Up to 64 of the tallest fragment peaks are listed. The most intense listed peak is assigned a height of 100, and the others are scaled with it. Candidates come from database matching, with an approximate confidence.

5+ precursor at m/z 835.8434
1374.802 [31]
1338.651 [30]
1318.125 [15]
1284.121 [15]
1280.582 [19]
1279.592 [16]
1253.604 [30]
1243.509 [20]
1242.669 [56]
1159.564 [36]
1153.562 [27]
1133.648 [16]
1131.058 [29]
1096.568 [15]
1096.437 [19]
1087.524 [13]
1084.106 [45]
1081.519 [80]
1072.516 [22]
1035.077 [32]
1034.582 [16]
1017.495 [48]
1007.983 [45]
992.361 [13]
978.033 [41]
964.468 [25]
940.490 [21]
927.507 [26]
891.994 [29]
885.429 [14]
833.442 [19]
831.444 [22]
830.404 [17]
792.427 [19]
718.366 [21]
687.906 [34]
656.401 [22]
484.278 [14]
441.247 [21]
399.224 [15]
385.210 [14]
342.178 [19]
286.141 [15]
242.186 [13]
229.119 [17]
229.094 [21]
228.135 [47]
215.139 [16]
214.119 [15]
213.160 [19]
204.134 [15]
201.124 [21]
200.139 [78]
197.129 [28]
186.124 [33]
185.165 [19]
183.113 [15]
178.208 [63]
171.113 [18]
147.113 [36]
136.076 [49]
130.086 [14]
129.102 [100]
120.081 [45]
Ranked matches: not identified
Measured neutral mass: 4174.181 Da

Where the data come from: The analysed material came from Borreliella burgdorferi. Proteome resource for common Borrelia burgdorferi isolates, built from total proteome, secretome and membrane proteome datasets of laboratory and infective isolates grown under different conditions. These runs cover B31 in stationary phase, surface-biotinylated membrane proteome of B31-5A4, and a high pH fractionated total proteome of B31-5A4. Recorded for this sample: run type: fraction series; strain: B31-5A4; extract: total proteome, high pH reversed-phase fractionation; fraction: fraction 10.